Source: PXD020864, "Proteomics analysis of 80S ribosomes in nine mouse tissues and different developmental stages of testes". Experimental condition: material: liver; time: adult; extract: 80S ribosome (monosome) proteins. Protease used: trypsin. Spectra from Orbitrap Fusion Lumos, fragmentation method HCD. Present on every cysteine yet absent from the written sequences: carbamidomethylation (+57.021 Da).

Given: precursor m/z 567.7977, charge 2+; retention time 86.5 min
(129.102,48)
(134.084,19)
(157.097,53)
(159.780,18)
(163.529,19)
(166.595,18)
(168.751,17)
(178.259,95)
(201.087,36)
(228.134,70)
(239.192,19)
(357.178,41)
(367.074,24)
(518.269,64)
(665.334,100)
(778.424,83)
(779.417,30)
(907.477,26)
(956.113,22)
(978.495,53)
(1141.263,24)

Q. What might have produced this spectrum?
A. [Carbamyl]-LAELFTNQR (prob. 0.90)

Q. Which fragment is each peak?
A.
  129.102 a1+
  157.097 b1+
  201.087 int(AE)
  228.134 b2+
  357.178 b3+
  518.269 y4+
  665.334 y5+
  778.424 y6+
  907.477 y7+
  978.495 y8+

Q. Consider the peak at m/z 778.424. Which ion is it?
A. That peak, m/z 778.424, is y6+: the last 6 residues (LFTNQR), charge 1+.

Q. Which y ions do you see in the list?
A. y4, y5, y6, y7 and y8.